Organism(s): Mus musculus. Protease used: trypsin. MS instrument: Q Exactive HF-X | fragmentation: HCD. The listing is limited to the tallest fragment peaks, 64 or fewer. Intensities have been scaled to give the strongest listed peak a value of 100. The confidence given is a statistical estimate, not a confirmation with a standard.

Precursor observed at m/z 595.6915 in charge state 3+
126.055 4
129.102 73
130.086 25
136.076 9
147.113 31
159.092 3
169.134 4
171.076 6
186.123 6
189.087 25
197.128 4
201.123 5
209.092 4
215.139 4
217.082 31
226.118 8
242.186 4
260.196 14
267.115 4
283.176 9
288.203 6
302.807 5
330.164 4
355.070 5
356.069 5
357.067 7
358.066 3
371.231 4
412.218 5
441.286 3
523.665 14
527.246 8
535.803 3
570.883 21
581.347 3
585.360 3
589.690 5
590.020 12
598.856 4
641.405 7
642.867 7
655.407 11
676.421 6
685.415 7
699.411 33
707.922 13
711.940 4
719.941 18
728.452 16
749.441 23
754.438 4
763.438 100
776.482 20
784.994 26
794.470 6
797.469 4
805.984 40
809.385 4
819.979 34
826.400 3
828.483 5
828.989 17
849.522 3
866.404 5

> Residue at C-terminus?
Lysine (K)

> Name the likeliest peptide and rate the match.
SELSLDRLRTLLQLK
Posterior probability: 0.99

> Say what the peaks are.
147.113 [y1], 260.196 [y2], 570.883 [y9++], 728.452 [y12++], 784.994 [y13++], 523.665 [y13+++], 849.522 [y14++], 217.082 [b2], 330.164 [b3], 535.803 [b9++], 642.867 [b11++], 699.411 [b12++], 763.438 [b13++], 819.979 [b14++], 129.102 [y1-H2O], 130.086 [y1-NH3], 242.186 [y2-H2O], 371.231 [y3-NH3], 676.421 [y11-NH3++], 719.941 [y12-NH3++], 776.482 [y13-NH3++], 754.438 [b13-H2O++], 189.087 [a2], 589.690 [parent-H2O+++], 590.020 [parent-NH3+++], 197.128 [int TL-H2O], 201.123 [int LS], 215.139 [int TL]